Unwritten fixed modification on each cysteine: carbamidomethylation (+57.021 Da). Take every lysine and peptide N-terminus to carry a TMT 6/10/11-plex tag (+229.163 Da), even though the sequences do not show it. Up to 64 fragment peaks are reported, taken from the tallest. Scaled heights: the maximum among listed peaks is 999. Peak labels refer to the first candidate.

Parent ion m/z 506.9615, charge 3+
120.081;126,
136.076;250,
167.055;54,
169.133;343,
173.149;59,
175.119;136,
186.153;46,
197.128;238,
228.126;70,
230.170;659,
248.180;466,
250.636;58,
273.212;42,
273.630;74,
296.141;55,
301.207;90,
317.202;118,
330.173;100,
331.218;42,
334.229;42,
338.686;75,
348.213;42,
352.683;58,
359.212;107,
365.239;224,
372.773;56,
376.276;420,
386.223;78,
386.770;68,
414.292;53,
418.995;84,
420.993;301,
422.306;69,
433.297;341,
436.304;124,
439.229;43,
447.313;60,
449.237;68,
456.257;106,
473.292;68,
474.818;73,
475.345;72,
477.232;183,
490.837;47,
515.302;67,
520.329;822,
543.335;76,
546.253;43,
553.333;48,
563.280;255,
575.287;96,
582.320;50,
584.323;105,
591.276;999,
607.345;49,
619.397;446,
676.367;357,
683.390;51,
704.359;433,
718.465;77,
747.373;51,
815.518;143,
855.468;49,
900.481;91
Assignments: y(1) at 376.276, y(2) at 433.297, y(3) at 520.329, y(4) at 619.397, y(5) at 718.465, y(6) at 815.518, b(1) at 317.202, b(2) at 477.232, b(3) at 591.276, b(4) at 704.359, b(6) at 900.481, a(2) at 449.237, a(3) at 563.280, a(4) at 676.367, internal PV-CO at 169.133, internal PV at 197.128, tag ion at 230.170
Assignment: SCNIPVVSGK
Estimated probability: 99%
Chemical formula: C60[13C]8H117N15[15N]2O19S; Matched intensity: 59%; Bonds covered: 9 of 9; Species: Homo sapiens; Neutral mass: 1517.863 Da

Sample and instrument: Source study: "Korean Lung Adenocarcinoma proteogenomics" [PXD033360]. Species: Homo sapiens. Experimental condition: material: lung tissue; clinical group: never-smoker lung adenocarcinoma without EGFR or ALK alteration; extract: tryptic peptides, high-pH reversed-phase fraction, global proteome; fraction: 7. The protease used was trypsin. Fragment spectra were generated by HCD and measured on Q Exactive.